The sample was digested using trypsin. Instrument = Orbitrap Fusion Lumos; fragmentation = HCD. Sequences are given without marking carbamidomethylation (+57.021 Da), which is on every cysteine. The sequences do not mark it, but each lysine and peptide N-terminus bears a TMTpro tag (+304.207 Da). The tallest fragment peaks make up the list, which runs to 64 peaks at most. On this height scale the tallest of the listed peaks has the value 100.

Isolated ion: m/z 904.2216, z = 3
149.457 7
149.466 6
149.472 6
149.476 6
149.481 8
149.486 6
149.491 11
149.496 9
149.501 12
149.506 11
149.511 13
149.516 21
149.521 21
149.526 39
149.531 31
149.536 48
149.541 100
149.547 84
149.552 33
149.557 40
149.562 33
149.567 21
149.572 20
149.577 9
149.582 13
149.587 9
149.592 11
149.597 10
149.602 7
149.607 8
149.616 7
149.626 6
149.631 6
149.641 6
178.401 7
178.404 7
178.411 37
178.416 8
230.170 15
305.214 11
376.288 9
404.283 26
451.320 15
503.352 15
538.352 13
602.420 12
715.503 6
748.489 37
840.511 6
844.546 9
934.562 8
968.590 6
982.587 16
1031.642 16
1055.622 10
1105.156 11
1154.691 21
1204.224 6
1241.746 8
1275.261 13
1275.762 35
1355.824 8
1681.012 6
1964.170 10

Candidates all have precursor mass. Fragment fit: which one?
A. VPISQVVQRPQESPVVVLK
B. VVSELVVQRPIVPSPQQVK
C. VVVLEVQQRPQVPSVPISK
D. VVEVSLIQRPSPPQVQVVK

VVVLEVQQRPQVPSVPISK, choice C. How many b and y ions does each candidate match? 2 for A, 4 for B, 11 for C and 3 for D.

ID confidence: confident
Interpreted peaks: y1 451.320 | y2 538.352 | y4 748.489 | y7 1031.642 | b1 404.283 | b2 503.352 | b3 602.420 | b4 715.503 | b5 844.546 | b9 1355.824 | b12++ 840.511 | y9-NH3 1241.746 | a1 376.288 | whole tag 305.214